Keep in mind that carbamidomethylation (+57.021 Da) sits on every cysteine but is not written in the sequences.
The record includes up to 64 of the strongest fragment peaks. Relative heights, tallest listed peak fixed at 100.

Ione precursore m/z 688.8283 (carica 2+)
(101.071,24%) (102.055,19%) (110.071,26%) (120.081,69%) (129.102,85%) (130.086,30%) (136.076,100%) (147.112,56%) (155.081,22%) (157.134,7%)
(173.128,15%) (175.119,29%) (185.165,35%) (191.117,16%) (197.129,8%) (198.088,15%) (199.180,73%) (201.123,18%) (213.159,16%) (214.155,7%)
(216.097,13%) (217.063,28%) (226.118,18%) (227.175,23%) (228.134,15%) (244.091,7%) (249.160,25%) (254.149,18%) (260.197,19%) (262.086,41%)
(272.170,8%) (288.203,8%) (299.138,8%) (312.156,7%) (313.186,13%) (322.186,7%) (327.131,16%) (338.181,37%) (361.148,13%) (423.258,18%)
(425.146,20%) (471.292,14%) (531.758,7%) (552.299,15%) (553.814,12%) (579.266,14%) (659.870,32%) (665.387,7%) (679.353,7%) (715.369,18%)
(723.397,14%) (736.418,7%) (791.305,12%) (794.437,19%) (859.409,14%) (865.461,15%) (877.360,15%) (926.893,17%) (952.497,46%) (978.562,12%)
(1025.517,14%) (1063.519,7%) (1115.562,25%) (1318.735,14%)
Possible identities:
- M[Oxidation]NYSEAIEYLK, 0.90
Mods: oxidation on M1
Chemical formula: C61H93N13O21S
Calculated mass: 1375.6330 Da
Bonds covered: 9 of 10
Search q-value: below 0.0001
Source protein: Asparagine--tRNA ligase, cytoplasmic (100117945, A0A7M7Q0Y8)
Location: 398-408
Taxon: Nasonia vitripennis
Order taken from the database: M1-N2
Explained peaks: 102.055 (imm(E)); 129.102 (y1-H2O); 130.086 (y1-NH3); 136.076 (imm(Y)); 147.112 (y1); 198.088 (b2-CH4SO); 260.197 (y2); 262.086 (b2); 361.148 (b3-CH4SO); 423.258 (y3); 425.146 (b3); 552.299 (y4); 665.387 (y5); 736.418 (y6); 865.461 (y7); 952.497 (y8); 1115.562 (y9)

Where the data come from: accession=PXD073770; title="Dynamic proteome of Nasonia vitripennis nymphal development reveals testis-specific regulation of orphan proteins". Species sampled: Nasonia vitripennis. Protease for the digest: trypsin. Instrument used: Q Exactive HF.